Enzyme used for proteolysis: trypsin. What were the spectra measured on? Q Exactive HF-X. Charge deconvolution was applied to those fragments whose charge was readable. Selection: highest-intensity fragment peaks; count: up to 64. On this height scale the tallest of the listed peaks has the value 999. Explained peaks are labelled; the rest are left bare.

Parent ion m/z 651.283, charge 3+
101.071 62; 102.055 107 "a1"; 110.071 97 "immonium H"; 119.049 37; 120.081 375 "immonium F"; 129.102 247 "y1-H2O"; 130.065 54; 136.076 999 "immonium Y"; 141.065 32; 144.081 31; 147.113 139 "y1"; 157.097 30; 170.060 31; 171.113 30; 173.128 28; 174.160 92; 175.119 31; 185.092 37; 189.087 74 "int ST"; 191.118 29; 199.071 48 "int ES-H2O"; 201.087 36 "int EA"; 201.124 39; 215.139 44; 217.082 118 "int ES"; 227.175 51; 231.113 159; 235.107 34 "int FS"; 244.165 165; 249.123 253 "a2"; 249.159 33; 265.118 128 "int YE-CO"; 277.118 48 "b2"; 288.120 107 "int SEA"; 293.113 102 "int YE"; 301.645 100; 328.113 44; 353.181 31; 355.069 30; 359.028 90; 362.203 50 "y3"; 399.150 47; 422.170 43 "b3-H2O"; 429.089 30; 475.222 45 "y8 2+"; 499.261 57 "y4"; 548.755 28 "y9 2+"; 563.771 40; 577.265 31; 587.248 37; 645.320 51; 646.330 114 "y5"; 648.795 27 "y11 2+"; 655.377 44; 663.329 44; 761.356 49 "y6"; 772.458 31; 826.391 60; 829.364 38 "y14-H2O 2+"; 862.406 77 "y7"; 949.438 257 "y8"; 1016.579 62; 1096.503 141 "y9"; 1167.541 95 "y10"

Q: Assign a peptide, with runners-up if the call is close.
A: EFYESEAFSTDFHNTK
Match confidence: high

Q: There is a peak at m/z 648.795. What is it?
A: That peak, m/z 648.795, is y11 2+: the last 11 residues (EAFSTDFHNTK), charge 2+.

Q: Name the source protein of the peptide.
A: Serpin peptidase inhibitor, clade A (Alpha-1 antiproteinase, antitrypsin), member 1 S homeolog precursor (serpina1.S, Q7SYX0), residues 176 to 191.

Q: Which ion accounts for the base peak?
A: The signal at m/z 136.076 is annotated immonium Y: the immonium ion of tyrosine.